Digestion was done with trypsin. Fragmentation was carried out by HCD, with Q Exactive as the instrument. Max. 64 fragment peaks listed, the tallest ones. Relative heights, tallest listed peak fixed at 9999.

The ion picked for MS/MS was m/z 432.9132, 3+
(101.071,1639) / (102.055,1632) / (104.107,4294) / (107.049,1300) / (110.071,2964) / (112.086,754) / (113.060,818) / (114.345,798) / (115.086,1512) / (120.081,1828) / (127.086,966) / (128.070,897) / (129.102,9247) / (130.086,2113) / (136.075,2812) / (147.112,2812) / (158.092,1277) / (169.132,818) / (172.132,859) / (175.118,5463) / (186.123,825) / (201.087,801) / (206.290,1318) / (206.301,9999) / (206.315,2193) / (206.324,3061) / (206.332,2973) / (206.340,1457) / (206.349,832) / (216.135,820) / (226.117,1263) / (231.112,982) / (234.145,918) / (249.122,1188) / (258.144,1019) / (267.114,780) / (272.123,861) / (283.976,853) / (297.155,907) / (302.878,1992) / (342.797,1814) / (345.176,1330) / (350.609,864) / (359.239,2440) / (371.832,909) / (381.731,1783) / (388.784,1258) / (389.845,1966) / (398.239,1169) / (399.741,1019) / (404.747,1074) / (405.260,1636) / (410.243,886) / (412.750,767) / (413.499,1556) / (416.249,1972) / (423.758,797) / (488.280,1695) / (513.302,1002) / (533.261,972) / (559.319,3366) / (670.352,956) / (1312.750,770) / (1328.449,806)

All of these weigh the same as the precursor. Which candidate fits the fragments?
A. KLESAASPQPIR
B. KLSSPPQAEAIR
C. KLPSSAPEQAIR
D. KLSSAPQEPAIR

Answer: B

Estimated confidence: 0.99
Peak assignments:
- 101.071: immonium Q
- 102.055: immonium E
- 112.086: immonium R-17
- 158.092: y1-17
- 175.118: y1
- 359.239: y3
- 398.239: b4-18
- 416.249: b4
- 488.280: y4
- 513.302: b5
- 559.319: y5
- 670.352: y6-17